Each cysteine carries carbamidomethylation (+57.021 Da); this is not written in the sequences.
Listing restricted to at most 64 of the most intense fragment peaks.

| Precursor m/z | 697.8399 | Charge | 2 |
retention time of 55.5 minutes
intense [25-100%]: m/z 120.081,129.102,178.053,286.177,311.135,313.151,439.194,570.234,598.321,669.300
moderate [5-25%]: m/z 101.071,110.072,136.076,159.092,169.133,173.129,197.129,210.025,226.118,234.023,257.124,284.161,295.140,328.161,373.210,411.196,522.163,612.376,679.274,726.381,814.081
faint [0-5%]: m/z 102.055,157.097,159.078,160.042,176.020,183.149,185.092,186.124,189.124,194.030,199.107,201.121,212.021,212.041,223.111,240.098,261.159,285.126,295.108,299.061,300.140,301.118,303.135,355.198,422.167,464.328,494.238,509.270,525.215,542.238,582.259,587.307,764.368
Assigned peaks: 101.071 (Q immonium), 157.097 (internal SP-CO), 169.133 (internal PV-CO), 185.092 (internal SP), 189.124 (y2), 197.129 (internal PV), 226.118 (internal QP), 257.124 (internal QQ), 284.161 (internal SPV), 286.177 (y3), 295.140 (internal PQS-H2O), 311.135 (b3), 313.151 (internal PQS), 328.161 (internal AQQ), 355.198 (y4-H2O), 373.210 (y4), 422.167 (b4-NH3), 439.194 (b4), 509.270 (internal PQSPV), 542.238 (a5), 570.234 (b5), 598.321 (y6), 669.300 (b6), 726.381 (y7)
Suggested sequence: [Gln->pyro-Glu]-QAQQMVQPQSPVA
ID confidence: 0.99
Close rivals: none
Molecular formula: C59H95N17O20S
Monoisotopic mass: 1393.6660 Da
Precursor error: -0.5 ppm
Intensity explained: 61%
Backbone bonds with an ion: 8 of 12
Protein match: Fibronectin (FN1, P02751)
Protein's organism: Homo sapiens
Residues the ladder does not order: Q1-Q3, P8-Q9, V12-A13

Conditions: The sample was taken from Homo sapiens. Sample details: material: blood plasma; extract: acetonitrile precipitation and HLB solid-phase extraction (peptides). Peptides analyzed as is, no protease digest. The measurements were made on Q Exactive.